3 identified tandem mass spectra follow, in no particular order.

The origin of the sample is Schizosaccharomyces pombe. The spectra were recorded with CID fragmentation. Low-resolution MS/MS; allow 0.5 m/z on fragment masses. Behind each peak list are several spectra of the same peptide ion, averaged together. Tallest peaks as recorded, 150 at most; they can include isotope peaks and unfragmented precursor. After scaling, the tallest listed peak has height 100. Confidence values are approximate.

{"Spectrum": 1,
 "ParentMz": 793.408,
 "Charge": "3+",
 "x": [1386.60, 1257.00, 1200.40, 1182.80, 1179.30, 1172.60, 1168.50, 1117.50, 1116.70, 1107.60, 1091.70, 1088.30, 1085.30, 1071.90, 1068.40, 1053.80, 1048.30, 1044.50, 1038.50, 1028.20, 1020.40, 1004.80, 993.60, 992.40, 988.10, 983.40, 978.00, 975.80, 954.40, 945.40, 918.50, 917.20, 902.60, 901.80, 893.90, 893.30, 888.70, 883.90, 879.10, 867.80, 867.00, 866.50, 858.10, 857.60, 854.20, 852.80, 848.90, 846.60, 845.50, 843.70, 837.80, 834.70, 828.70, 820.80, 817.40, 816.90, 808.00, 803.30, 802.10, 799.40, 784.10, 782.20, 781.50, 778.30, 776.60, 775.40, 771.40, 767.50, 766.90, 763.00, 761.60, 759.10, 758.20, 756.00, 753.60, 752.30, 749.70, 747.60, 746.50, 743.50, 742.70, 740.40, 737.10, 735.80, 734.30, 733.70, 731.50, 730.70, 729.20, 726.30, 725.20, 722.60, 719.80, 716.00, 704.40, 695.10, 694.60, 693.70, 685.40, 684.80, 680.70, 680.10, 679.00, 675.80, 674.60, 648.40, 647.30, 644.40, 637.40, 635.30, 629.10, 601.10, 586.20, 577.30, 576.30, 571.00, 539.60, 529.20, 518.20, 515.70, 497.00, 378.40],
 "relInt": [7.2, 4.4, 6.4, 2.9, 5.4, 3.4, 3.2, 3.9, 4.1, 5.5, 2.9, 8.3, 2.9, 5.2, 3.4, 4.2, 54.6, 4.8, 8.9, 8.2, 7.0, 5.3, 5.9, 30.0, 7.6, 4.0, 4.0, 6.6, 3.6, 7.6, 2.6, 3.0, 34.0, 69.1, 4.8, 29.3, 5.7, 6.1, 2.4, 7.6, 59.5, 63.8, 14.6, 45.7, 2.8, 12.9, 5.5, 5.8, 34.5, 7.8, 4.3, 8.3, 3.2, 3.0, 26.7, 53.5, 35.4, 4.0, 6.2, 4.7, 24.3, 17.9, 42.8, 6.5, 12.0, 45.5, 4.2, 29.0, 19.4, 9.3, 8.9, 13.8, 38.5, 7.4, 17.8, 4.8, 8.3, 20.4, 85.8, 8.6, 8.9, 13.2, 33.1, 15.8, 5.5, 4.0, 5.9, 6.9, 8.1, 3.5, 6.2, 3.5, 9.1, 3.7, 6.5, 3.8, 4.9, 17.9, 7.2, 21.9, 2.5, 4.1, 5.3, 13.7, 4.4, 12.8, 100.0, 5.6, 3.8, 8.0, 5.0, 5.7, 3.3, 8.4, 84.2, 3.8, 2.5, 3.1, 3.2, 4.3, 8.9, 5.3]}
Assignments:
497.00  y10 2+
576.30  y6
577.30  y6 isotope
644.40  b11 2+
647.30  y7
648.40  y7 isotope
684.80  b12-H2O 2+
685.40  b6
693.70  b12 2+
746.50  y8
747.60  y8 isotope
767.50  b13 2+
808.00  b14-H2O 2+
816.90  b14 2+
845.50  y9
846.60  y9 isotope
857.60  b15-H2O 2+
866.50  b15 2+
901.80  b16 2+
1044.50  b19 2+
1088.30  b20 2+
1091.70  y11
1386.60  b12
Top hit: ETLDILDRDESVFVVAPTSSGK (confidence 99%)
Modifications: none; Calculated mass: 2377.2013 Da; Protein's organism: Schizosaccharomyces pombe; Stretches of unproven order: E1-L6, D7-S11, P17-S19, G21-K22

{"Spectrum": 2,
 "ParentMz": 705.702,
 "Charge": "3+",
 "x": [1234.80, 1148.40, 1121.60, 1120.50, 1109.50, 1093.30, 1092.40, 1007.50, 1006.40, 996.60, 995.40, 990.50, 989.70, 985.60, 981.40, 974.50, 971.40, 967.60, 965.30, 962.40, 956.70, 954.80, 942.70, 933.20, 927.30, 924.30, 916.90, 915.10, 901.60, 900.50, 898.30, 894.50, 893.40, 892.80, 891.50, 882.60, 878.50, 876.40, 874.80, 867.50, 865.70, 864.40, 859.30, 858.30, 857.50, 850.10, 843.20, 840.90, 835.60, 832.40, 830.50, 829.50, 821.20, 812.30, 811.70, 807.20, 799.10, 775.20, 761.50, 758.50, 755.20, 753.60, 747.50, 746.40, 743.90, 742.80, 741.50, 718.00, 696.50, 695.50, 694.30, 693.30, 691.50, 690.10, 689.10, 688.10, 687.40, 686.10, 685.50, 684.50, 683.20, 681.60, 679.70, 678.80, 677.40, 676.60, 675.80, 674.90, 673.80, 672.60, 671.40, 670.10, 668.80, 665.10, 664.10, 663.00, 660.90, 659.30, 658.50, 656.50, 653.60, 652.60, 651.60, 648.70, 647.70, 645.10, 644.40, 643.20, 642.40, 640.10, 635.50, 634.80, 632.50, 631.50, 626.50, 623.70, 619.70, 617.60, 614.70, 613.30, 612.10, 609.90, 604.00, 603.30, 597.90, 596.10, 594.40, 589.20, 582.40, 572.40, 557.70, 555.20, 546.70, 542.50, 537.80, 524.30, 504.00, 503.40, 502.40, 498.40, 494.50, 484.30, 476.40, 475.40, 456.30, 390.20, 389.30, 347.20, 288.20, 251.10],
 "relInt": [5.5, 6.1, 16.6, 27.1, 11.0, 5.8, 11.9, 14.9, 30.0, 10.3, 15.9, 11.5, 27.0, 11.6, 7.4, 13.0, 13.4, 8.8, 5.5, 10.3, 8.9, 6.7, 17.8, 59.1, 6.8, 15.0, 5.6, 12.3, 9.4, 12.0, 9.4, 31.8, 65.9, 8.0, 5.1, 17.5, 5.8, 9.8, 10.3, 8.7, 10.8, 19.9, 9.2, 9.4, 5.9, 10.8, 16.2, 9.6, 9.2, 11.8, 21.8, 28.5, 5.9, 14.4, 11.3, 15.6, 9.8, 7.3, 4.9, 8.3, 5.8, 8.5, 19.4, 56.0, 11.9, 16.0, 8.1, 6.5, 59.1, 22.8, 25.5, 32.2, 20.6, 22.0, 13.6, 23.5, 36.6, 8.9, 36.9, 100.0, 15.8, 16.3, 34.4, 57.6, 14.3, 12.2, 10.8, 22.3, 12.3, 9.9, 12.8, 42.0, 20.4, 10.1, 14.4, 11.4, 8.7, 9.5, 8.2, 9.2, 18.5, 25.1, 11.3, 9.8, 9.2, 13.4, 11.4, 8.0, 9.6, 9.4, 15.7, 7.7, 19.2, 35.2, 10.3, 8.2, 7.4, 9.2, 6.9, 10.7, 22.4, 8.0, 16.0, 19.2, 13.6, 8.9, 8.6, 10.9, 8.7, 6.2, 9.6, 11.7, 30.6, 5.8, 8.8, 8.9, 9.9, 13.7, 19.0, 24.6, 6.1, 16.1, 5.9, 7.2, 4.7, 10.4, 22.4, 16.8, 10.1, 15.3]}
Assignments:
251.10  b2
288.20  y2
347.20  b3-H2O
389.30  y3
475.40  b4-H2O
498.40  b8 2+
502.40  y4
504.00  y8 2+
572.40  b5-H2O
612.10  b10 2+
617.60  y10 2+
631.50  y5
632.50  y5 isotope
742.80  b12 2+
746.40  y6
747.50  y6 isotope
864.40  b7-H2O or b14 2+
893.40  y7
894.50  y7 isotope
933.20  y15 2+
989.70  y16 2+
995.40  b8
996.60  b8 isotope
1006.40  y8
1007.50  y8 isotope
1109.50  b9
1120.50  y9
1121.60  y9 isotope
Top hit: HLNKPYEINLM(ox)DELTLR (confidence 99%)
Modifications: oxidation on M11; Calculated mass: 2114.0830 Da; Protein's organism: Schizosaccharomyces pombe; Stretches of unproven order: N3-E7, L16-R17

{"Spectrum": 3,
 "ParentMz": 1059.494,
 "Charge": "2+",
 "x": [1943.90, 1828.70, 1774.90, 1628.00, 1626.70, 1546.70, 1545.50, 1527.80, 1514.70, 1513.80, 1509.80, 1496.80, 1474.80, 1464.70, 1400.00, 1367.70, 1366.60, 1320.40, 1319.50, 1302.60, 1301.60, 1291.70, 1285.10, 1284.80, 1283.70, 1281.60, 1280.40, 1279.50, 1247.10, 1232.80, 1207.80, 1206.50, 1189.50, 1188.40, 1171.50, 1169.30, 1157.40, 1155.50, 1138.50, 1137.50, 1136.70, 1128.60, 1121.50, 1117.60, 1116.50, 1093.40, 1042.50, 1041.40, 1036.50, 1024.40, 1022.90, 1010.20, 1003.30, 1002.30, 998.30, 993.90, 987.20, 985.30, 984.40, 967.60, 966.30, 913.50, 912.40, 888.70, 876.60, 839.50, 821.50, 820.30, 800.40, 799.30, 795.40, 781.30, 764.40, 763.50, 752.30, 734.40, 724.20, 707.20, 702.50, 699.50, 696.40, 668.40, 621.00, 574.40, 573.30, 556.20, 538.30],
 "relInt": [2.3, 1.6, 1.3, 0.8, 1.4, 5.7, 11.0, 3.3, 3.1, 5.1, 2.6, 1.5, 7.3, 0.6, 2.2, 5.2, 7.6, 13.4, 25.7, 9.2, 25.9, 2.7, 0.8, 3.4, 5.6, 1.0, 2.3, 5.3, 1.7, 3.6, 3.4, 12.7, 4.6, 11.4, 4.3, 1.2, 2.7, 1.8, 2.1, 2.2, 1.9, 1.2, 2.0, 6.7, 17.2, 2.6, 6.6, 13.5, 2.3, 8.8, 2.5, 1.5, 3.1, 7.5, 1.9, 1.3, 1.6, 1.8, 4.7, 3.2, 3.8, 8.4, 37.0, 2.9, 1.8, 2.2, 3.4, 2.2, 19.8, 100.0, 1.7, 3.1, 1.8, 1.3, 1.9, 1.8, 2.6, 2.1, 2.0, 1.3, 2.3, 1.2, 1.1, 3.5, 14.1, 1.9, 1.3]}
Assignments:
573.30  y5
574.40  y5 isotope
702.50  y6
724.20  a7
781.30  y7-H2O
799.30  y7
800.40  y7 isotope
821.50  b8-H2O
839.50  b8
912.40  y8
913.50  y8 isotope
984.40  b9-H2O
985.30  b9-H2O isotope
1002.30  b9
1003.30  b9 isotope
1041.40  b10-H2O or y9-H2O
1116.50  y10
1117.60  y10 isotope
1188.40  b11-H2O
1189.50  b11-H2O isotope
1206.50  b11
1279.50  y11
1280.40  y11 isotope
1301.60  b12-H2O
1302.60  b12-H2O isotope
1319.50  b12
1320.40  b12 isotope
1366.60  y12
1367.70  y12 isotope
1513.80  y13
1514.70  y13 isotope
1527.80  b14-H2O
1545.50  b14
1546.70  b14 isotope
1943.90  b18
Top hit: GSAEFLFSYGFLPEPEGDR (confidence 99%)
Modifications: none; Calculated mass: 2116.9742 Da; Protein's organism: Schizosaccharomyces pombe; Stretches of unproven order: G1-L6, G10-F11, P15-D18